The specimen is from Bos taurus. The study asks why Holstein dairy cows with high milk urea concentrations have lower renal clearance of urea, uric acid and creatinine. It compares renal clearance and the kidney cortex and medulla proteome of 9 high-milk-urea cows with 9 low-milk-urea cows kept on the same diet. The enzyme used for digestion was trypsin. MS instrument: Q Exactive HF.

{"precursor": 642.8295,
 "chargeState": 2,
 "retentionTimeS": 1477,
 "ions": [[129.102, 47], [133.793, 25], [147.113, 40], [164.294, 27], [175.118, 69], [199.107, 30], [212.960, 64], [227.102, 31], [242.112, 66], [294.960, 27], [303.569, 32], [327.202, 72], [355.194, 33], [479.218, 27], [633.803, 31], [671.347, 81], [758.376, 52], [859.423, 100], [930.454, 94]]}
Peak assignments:
- 175.118: y1 +R
- 671.347: y7
- 758.376: y8 +S
- 859.423: y9 +T
- 930.454: y10 +A
- 242.112: b3 +SPG
- 355.194: b4 +L
- 327.202: a4
Proposed peptide: SPGLATSPASSPGR
Posterior probability: 90%
Modified residues: none
Chemical formula: C53H89N17O20
Calculated mass: 1283.6470 Da
Mass error: -2.0 ppm
Explained intensity: 60%
Backbone bonds with an ion: 6 of 13
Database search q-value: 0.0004
Protein match: FHF complex subunit HOOK-interacting protein 1B (FHIP1B, A7YY62)
Protein positions: 523-536
Organism: Bos taurus
Neutral mass: 1283.644 Da